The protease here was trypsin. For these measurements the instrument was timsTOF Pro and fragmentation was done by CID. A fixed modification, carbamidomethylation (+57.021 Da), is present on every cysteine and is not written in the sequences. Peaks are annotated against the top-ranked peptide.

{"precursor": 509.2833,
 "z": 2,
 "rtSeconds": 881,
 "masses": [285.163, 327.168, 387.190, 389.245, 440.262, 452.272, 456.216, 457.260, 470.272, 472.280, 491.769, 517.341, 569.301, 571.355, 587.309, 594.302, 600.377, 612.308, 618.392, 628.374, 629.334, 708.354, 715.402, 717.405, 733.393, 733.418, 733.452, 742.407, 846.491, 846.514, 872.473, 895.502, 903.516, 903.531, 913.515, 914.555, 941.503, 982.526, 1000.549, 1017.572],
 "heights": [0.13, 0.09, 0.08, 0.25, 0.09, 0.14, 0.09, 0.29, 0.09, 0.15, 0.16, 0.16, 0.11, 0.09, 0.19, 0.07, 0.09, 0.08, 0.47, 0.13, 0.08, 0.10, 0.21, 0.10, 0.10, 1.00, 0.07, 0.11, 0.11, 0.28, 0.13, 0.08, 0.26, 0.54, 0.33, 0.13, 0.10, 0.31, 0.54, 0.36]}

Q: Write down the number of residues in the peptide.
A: Residue count: 9.

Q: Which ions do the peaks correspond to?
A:
- y3 +IEK, 389.245
- y4 +K, 517.341
- y5 +T, 618.392
- y6 +D, 733.418
- y7 +L, 846.491
- y8 +G, 903.516
- y8(2+), 452.272
- b3 +NGL, 285.163
- b6 +DTK, 629.334
- b7 +I, 742.407
- y5-H2O, 600.377
- y6-H2O, 715.402
- b6-NH3, 612.308
- precursor, 1017.572
- int. GLDT, 387.190
- int. TKIE, 472.280

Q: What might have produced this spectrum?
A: NGLDTKIEK - 99%

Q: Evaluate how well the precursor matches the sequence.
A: Taking 509.2824 as the calculated m/z, the error equals +1.8 ppm.

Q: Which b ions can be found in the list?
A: b3, b6 and b7.

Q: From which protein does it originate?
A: Small ribosomal subunit protein eS24z (RPS24A, Q9SS17), residues 96 to 104 (shared; other genes: 2).